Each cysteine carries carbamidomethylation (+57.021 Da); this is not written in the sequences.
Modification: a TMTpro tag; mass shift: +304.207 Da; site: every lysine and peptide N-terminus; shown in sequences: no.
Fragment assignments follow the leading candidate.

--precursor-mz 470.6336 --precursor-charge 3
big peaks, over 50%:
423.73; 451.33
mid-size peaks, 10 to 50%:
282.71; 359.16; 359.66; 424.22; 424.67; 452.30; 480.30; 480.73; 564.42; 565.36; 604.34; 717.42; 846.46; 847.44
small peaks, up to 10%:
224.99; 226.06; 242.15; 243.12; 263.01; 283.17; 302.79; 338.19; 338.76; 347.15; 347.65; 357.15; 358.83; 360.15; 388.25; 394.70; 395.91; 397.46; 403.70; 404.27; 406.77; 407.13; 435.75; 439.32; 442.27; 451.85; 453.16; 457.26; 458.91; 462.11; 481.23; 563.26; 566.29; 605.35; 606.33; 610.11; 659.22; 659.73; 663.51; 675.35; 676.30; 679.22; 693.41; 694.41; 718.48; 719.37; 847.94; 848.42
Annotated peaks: y1 = 451.33 | b5++ = 423.73 | y2 = 564.42 | b6++ = 480.30 | b5 = 846.46 | b4++ = 359.16 | b4 = 717.42 | y2++ = 282.71 | b3 = 604.34 | y3++ = 347.15 | b4 13C = 718.48 | y3 = 693.41 | y4++ = 403.70 | y3 13C = 694.41
Peptide: GEILELK - toss-up; else GELLELK - toss-up
Measured neutral mass: 1408.879 Da

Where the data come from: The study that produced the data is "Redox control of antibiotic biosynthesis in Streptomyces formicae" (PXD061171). Taxonomy: Streptomyces formicae. Recorded for this sample: material: whole-cell biomass; medium: SFM agar; time: 5 days growth. Enzyme used for proteolysis: trypsin. The measurements used Orbitrap Eclipse as the mass spectrometer and CID for fragmentation. Fragment m/z values are accurate only to about 0.5.